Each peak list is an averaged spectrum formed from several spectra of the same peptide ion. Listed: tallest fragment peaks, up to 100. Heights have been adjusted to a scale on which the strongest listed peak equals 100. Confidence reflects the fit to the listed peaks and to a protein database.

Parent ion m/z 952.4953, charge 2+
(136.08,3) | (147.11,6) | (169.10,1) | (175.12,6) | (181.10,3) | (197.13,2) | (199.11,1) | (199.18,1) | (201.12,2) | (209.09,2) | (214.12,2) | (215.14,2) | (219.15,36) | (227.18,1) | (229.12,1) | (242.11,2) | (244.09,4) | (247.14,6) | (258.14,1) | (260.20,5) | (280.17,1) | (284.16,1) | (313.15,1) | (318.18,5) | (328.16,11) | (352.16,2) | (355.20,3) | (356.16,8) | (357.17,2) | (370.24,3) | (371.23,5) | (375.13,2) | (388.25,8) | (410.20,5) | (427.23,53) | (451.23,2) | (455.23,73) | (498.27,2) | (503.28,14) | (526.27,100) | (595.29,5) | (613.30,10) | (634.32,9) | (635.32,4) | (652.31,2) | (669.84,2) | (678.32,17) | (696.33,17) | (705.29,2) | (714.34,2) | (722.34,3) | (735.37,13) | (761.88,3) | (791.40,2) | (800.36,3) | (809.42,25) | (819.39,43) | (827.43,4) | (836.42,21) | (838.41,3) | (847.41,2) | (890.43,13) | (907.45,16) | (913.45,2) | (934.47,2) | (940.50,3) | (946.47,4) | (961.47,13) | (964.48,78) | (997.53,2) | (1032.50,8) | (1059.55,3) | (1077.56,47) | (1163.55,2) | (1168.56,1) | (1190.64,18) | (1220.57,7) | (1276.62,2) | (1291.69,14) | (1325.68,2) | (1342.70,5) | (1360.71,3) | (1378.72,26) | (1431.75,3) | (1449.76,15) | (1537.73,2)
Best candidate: Q[Gln->pyro-Glu]PFVASTLLGATTMDQLK
Probability correct: 99%
Molecular formula: C85H138N20O27S
Share of listed intensity explained: 86%
Backbone bonds with an ion: 16 of 17
Protein: Protein tas (tas, P0A9T4)
Order not shown by the fragments: Q1-P2
Fragment matches: y1 = 147.11 | a2 = 181.10 | TL-H2O internal = 197.13 | LL-CO internal = 199.18 | b2 = 209.09 | TL internal = 215.14 | FV-CO internal = 219.15 | LL internal = 227.18 | DQ internal = 244.09 | FV internal = 247.14 | VAS internal = 258.14 | y2 = 260.20 | FVA internal = 318.18 | a3 = 328.16 | b3 = 356.16 | DQL internal = 357.17 | y3-H2O = 370.24 | y3-NH3 = 371.23 | MDQ internal = 375.13 | y3 = 388.25 | a4 = 427.23 | b4 = 455.23 | a5 = 498.27 | y4 = 503.28 | b5 = 526.27 | b6-H2O = 595.29 | b6 = 613.30 | y5 = 634.32 | y5 isotope = 635.32 | b7-H2O = 696.33 | b7 = 714.34 | y6 = 735.37 | b8-H2O = 809.42 | y7-NH3 = 819.39 | b8 = 827.43 | y7 = 836.42 | y8-NH3 = 890.43 | y8 = 907.45 | b9 = 940.50 | y9-H2O = 946.47 | y9 = 964.48 | b10 = 997.53 | y10-H2O = 1059.55 | y10 = 1077.56 | y11 = 1190.64 | y12 = 1291.69 | y13-H2O = 1360.71 | y13 = 1378.72 | y14-H2O = 1431.75 | y14 = 1449.76

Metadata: organism=Escherichia coli. The technique used to fragment the peptides was HCD.